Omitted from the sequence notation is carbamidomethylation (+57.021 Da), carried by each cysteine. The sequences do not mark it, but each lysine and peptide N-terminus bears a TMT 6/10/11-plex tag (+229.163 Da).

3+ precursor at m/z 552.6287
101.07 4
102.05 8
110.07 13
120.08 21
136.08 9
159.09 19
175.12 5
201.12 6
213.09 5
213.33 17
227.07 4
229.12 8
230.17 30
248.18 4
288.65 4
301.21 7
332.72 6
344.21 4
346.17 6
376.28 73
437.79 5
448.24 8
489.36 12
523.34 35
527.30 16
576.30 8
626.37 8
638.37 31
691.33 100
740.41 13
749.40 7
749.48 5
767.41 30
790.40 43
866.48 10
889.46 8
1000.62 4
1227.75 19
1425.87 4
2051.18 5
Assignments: 376.28 [y1 +K], 523.34 [y2 +F], 638.37 [y3 +D], 767.41 [y4 +E], 866.48 [y5 +V], 448.24 [b2 +SM], 576.30 [b3 +Q], 691.33 [b4 +D], 790.40 [b5 +V], 889.46 [b6 +V], 749.40 [y4-H2O], 201.12 [int. VE-CO], 229.12 [int. VE], 101.07 [Imm-Q], 102.05 [Imm-E], 120.08 [Imm-F], 230.17 [intact tag]
Proposed sequence: SMQDVVEDFK (prob. 99%)
Modifications: only the fixed ones
Formula: C67[13C]8H120N14[15N]2O23S
Calculated mass: 1654.8642 Da
Bond coverage: 8 of 9
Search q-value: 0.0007
Taxon: Homo sapiens

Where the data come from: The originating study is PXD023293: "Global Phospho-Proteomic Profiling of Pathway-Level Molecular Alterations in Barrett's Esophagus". Source organism: Homo sapiens. Conditions of this sample: material: esophageal biopsy; multiplexed: Barrett's esophagus, paired adjacent normal and non-Barrett's control biopsies. Proteolysis was carried out with trypsin. What were the spectra measured on? Q Exactive HF-X. Charge deconvolution was applied to those fragments whose charge was readable.